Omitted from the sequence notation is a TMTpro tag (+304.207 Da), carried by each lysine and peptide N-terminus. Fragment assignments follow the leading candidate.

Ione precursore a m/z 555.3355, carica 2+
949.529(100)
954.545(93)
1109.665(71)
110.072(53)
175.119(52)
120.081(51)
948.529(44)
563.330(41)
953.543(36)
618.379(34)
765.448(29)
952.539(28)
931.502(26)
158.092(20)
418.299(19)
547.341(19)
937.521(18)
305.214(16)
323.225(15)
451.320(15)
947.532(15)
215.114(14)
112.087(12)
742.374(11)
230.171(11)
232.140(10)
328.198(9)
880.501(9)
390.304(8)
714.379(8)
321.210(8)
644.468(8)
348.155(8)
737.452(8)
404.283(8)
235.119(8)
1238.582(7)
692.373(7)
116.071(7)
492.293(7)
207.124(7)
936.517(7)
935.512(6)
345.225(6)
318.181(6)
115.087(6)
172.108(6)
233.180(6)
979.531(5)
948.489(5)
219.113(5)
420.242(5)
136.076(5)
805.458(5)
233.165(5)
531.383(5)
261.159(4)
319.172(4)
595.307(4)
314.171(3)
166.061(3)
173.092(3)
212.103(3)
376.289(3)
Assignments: 112.087 = imm(R-NH3); 120.081 = imm(F); 158.092 = y(1)-NH3; 175.119 = y(1); 215.114 = y(2)-NH3; 232.140 = y(2); 305.214 = whole tag; 318.181 = int(FLG); 328.198 = y(3)-NH3; 345.225 = y(3); 348.155 = int(EAF); 390.304 = a(1); 418.299 = b(1); 492.293 = y(4); 547.341 = b(2); 563.330 = y(5); 618.379 = b(3); 692.373 = y(6); 737.452 = a(4); 765.448 = b(4); 1109.665 = prec
Suggested sequence: LEAFLGR (very high)
Mods: only the fixed ones
Monoisotopic mass: 1108.6565 Da
Bonds covered: 6 of 6
From protein: Sentrin-specific protease 8 (SENP8, Q96LD8)
Location: 136-142
Protein's organism: Homo sapiens
Stretches of unproven order: none

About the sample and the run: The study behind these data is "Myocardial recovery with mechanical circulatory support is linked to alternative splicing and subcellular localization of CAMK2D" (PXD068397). The analysed material came from Homo sapiens. The study seeks molecular signatures of myocardial recovery (reverse remodeling) after left ventricular assist device support in heart failure. Paired pre- and post-LVAD myocardial samples from responders and non-responders, plus non-failing control hearts, were profiled by RNA-seq and TMT proteomics and phosphoproteomics, with follow-up in rodent cardiomyocytes and engineered heart tissues. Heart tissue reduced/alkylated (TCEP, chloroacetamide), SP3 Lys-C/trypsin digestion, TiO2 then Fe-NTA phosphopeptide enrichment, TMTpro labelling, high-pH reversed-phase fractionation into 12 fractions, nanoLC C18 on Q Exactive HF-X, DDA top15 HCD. Proteins were proteolysed with trypsin. The instrument used was Q Exactive HF-X. These are deconvoluted peaks, so an ion of higher charge, the precursor included, can appear at its 1+ m/z.